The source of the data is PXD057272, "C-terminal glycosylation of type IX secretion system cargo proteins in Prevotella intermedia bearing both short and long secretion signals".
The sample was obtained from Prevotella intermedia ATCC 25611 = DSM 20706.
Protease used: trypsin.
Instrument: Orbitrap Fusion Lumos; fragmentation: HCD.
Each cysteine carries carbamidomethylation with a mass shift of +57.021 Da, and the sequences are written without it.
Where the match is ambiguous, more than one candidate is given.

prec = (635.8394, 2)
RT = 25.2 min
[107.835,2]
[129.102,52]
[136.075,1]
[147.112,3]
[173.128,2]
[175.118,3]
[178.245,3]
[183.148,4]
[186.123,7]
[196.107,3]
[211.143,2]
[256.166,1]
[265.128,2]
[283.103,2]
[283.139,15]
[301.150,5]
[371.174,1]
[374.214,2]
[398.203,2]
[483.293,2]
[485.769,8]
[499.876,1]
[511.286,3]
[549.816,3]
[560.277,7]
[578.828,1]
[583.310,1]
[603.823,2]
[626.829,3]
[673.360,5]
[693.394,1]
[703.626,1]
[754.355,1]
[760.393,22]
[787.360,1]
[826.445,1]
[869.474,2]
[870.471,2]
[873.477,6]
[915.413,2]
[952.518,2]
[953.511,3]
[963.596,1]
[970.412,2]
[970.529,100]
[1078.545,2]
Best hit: DGKPISLGEAQR
Probability: 0.99
Modified residues: none
Chemical formula: C53H91N17O19
Monoisotopic mass: 1269.6677 Da
Precursor error: -2.7 ppm
Share of listed intensity explained: 69%
Bonds covered: 8 of 11
Measured neutral mass: 1269.664 Da
Peaks accounted for: {"y1 +R": 175.118, "y3 +AQ": 374.214, "y5 +GE": 560.277, "y6 +L": 673.360, "y7 +S": 760.393, "y8 +I": 873.477, "y9 +P": 970.529, "y9++": 485.769, "y10++ +K": 549.816, "b3 +DGK": 301.150, "b4 +P": 398.203, "b5 +I": 511.286, "y9-H2O": 952.518, "y9-NH3": 953.511, "b3-H2O": 283.139, "b7-H2O": 693.394, "b11-H2O": 1078.545, "a5": 483.293, "prec-H2O++": 626.829, "internal-PI-CO": 183.148, "internal-GK": 186.123, "internal-PI": 211.143}